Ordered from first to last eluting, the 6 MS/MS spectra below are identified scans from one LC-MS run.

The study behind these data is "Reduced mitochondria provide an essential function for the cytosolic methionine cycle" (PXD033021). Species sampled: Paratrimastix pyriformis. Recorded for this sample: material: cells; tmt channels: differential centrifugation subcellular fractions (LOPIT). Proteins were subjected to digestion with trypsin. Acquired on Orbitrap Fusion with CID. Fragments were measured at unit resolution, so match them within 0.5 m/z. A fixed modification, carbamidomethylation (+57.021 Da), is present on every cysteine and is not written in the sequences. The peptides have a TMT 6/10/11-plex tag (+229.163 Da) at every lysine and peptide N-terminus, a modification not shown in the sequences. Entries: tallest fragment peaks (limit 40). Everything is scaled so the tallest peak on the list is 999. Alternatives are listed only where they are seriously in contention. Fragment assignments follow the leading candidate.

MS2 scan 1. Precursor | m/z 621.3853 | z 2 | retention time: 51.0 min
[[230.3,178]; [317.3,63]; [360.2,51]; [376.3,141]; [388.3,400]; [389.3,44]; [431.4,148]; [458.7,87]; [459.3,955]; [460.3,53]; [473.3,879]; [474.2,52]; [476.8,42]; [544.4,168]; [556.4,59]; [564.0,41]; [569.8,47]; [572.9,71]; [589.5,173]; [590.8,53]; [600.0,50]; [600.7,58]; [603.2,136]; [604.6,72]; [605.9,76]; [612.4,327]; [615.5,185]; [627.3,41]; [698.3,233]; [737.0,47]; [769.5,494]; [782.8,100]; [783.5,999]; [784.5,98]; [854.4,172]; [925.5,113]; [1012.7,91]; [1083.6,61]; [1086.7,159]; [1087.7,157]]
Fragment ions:
- y1, 376.3
- y2, 473.3
- y3, 544.4
- y4, 615.5
- y6, 783.5
- y7, 854.4
- y8, 925.5
- b1, 317.3
- b2, 388.3
- b3, 459.3
- b4, 556.4
- b5, 627.3
- b6, 698.3
- b7, 769.5
- a2, 360.2
- a3, 431.4
- parent-H2O++, 612.4
- b2 13C, 389.3
- b3 13C, 460.3
- y2 13C, 474.2
- y6 13C, 784.5
Ranking:
- SAAPAAAPK (0.99)
Modified residues: only the fixed ones | Molecular formula: C50[13C]8H98N12[15N]2O15 | Cleavages seen: 8 of 8 | From protein: Narbonolide/10-deoxymethynolide synthase PikA1 (PAPYR_8948, A0ABQ8U9J5) | Residues the ladder does not order: none

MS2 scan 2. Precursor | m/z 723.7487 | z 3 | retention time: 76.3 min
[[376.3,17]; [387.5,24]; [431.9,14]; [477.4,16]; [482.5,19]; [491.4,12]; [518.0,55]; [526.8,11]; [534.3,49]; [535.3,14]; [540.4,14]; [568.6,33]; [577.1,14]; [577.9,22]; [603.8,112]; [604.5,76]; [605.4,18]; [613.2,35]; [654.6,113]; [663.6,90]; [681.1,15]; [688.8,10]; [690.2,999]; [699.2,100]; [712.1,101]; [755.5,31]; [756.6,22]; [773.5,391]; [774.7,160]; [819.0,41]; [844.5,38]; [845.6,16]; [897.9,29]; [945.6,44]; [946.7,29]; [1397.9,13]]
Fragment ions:
- y1, 376.3
- y2, 477.4
- y3, 534.3
- y6, 773.5
- y6++, 387.5
- y7, 844.5
- y8, 945.6
- b4, 540.4
- b12++, 613.2
- b13++, 663.6
- b14++, 699.2
- y6-H2O, 755.5
- b10-H2O++, 518.0
- b11-H2O++, 568.6
- b12-H2O++, 603.8
- b13-H2O++, 654.6
- b14-H2O++, 690.2
- y3 13C, 535.3
- y6 13C, 774.7
- y7 13C, 845.6
- y8 13C, 946.7
Ranking:
- APAAPATATATATAPAAGTK (0.90)
Modified residues: only the fixed ones | Molecular formula: C89[13C]8H163N23[15N]2O30 | Cleavages seen: 7 of 19 | From protein: Rna binding protein (PAPYR_7728, A0ABQ8UCA4) | Residues the ladder does not order: A1-A4, P5-A12, P15-A17

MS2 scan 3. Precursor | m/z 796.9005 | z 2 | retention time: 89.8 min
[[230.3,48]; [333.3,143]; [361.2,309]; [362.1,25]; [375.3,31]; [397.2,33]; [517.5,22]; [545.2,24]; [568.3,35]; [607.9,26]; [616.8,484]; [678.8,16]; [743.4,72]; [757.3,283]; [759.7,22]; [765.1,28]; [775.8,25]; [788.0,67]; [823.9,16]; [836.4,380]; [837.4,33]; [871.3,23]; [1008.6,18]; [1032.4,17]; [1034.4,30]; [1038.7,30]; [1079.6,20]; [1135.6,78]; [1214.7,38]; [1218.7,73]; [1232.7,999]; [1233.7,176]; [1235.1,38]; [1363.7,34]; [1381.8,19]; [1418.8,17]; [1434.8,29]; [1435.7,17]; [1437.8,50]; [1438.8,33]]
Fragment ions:
- y3, 375.3
- y7, 836.4
- y9, 1038.7
- y10, 1135.6
- y10++, 568.3
- y11, 1232.7
- y11++, 616.8
- b1, 361.2
- b5, 757.3
- b7, 1032.4
- b9, 1218.7
- b11, 1418.8
- y11-H2O, 1214.7
- y11-H2O++, 607.9
- a1, 333.3
- parent-H2O++, 788.0
- b1 13C, 362.1
- y7 13C, 837.4
- y11 13C, 1233.7
Ranking:
- MPPSDFQGEISR (0.99)
Modified residues: only the fixed ones | Molecular formula: C66[13C]4H110N17[15N]O22S | Cleavages seen: 7 of 11 | From protein: Long chain acyl-CoA synthetase 7 (PAPYR_3530, A0ABQ8UMS4) | Residues the ladder does not order: S4-D5, F6-Q7, G8-E9, I10-S11

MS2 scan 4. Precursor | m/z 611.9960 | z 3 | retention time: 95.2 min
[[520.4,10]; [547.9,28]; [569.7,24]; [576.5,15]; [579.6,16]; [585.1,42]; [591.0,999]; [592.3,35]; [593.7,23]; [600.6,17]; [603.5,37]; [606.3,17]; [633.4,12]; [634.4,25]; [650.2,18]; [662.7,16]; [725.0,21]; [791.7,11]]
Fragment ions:
- a4, 634.4
Ranking:
- ALTFEQEHLM[Oxidation]TLR (0.90)
Modified residues: oxidation on M10 | Molecular formula: C78[13C]4H133N20[15N]O24S | Cleavages seen: 0 of 12 | From protein: Ribosomal protein L35 (PAPYR_811, A0ABQ8UV86) | Residues the ladder does not order: A1-R13

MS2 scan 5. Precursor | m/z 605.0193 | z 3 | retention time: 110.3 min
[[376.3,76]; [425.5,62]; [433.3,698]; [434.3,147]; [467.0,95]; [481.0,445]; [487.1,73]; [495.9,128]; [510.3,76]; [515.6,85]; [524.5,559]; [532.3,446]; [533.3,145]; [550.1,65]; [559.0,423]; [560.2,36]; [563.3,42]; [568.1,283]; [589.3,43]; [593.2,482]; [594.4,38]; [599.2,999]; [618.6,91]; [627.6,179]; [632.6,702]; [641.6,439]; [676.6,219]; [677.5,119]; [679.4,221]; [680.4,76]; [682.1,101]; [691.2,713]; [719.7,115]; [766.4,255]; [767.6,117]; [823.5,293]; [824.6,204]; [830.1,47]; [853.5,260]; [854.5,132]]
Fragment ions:
- y1, 376.3
- y2, 433.3
- y3, 532.3
- y4, 679.4
- y5, 766.4
- y6, 853.5
- y7++, 495.9
- b3, 563.3
- b5, 823.5
- b6++, 481.0
- b7++, 524.5
- b8++, 568.1
- b9++, 641.6
- b10++, 691.2
- b11++, 719.7
- b8-H2O++, 559.0
- parent-H2O+++, 599.2
- y2 13C, 434.3
- y3 13C, 533.3
- y4 13C, 680.4
- y5 13C, 767.6
- y6 13C, 854.5
Ranking:
- YGLIFHSSFVGK (0.99)
Modified residues: only the fixed ones | Molecular formula: C82[13C]8H135N17[15N]2O20 | Cleavages seen: 8 of 11 | From protein: Nucleolar protein 56 (PAPYR_10545, A0ABQ8UBD6) | Residues the ladder does not order: Y1-L3, I4-F5

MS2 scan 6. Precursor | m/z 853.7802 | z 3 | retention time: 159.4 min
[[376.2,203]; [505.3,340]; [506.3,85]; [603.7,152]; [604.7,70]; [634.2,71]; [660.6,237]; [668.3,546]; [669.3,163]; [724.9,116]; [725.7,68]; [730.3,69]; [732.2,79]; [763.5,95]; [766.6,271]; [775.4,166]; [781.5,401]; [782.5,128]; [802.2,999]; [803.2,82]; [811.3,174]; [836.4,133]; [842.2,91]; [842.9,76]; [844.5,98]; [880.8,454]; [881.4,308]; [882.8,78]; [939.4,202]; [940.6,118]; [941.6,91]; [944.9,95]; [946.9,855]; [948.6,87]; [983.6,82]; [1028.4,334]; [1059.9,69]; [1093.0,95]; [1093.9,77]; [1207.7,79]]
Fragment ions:
- y1, 376.2
- y2, 505.3
- y3, 668.3
- y4, 781.5
- y6, 939.4
- b5, 730.3
- b9++, 603.7
- b10++, 660.6
- b11++, 724.9
- b12++, 775.4
- b13++, 811.3
- b16++, 946.9
- b17++, 1028.4
- b18++, 1093.0
- y4-H2O, 763.5
- b12-H2O++, 766.6
- b13-H2O++, 802.2
- b15-H2O++, 880.8
- y2 13C, 506.3
- y3 13C, 669.3
- y4 13C, 782.5
- y6 13C, 940.6
Ranking:
- TGENVEEAFLETASAIYEK (0.90)
Modified residues: only the fixed ones | Molecular formula: C108[13C]8H181N23[15N]2O39 | Cleavages seen: 10 of 18 | Residues the ladder does not order: T1-V5, E6-F9, S14-A15